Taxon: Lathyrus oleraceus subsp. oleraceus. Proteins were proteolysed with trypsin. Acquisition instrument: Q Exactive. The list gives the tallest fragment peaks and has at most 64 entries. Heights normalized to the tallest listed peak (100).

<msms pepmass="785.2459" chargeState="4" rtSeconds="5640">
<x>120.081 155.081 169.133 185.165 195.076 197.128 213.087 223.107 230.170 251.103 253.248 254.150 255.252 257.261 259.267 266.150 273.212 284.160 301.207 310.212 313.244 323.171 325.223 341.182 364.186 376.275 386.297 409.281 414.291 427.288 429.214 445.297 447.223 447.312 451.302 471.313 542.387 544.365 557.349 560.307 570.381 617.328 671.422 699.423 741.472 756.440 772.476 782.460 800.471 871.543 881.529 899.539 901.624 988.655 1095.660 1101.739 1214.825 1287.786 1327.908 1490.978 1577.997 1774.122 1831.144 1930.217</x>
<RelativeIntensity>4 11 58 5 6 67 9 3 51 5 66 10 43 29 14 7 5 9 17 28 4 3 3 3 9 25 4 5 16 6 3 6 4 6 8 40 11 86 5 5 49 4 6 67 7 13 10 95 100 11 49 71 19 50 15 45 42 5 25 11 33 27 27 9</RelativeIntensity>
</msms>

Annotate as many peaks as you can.
y1 376.275 | y2 447.312 | y3 544.365 | y4 901.624 | y5 988.655 | y6 1101.739 | y7 1214.825 | y8 1327.908 | y9 1490.978 | y10 1577.997 | y12 1774.122 | y13 1831.144 | y14 1930.217 | b1 301.207 | b2 414.291 | b3 471.313 | b4 570.381 | b5 699.423 | b6 800.471 | b7 899.539 | b9 1095.660 | b6-H2O 782.460 | b7-H2O 881.529 | a1 273.212 | a2 386.297 | a4 542.387 | a6 772.476 | a7 871.543 | int GP 155.081 | int VP-CO 169.133 | int VP 197.128 | int SY-CO 223.107 | int SY 251.103 | int VGP 254.150 | int PVS-H2O 266.150 | int PVS 284.160 | int PVL 310.212 | int GPVS 341.182 | int SYL 364.186 | int VPVL 409.281 | int LLLS 427.288 | int SK[TMT6plex] 445.297 | int PVSY 447.223 | int PVSYL 560.307 | tag ion 230.170

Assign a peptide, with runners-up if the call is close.
- [TMT6plex]-ALGVETVPVLVGPVSYLLLSK[TMT6plex]PAK[TMT6plex] | high

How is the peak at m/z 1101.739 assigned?
m/z 1101.739 is assigned as y6, that is, the last 6 residues (LSKPAK), charge 1+.

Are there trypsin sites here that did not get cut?
There are none.